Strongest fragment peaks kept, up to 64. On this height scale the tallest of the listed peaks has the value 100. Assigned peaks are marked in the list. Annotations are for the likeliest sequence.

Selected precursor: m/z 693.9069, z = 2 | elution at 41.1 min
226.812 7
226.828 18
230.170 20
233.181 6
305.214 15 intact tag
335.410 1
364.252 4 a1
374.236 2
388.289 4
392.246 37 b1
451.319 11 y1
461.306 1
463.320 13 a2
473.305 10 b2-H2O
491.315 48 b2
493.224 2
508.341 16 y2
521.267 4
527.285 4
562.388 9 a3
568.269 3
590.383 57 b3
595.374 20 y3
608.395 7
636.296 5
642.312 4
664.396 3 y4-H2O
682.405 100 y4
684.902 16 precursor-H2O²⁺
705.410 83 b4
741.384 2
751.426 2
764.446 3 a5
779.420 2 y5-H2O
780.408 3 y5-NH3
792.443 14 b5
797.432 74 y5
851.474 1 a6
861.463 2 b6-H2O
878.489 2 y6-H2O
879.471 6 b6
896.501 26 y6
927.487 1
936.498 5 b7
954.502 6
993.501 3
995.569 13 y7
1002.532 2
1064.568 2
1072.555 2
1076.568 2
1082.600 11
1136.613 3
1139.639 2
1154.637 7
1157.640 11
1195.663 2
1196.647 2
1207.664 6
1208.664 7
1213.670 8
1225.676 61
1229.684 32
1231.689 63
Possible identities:
#1 (tmtpro)-SVVN(deam)SSGK(tmtpro), 99%
PTMs: a TMTpro tag on the N-terminus, deamidation on N4 and a TMTpro tag on K8
Chemical formula: C47[13C]14H105N11[15N]4O20
Monoisotopic mass: 1385.8011 Da
Precursor error: -1.4 ppm
Explained intensity: 65%
Cleavages seen: 7 of 7
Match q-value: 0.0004
Residues whose order the peaks leave open: none

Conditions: The enzyme used for digestion was trypsin. Measurements were performed with Orbitrap Fusion Lumos as the instrument.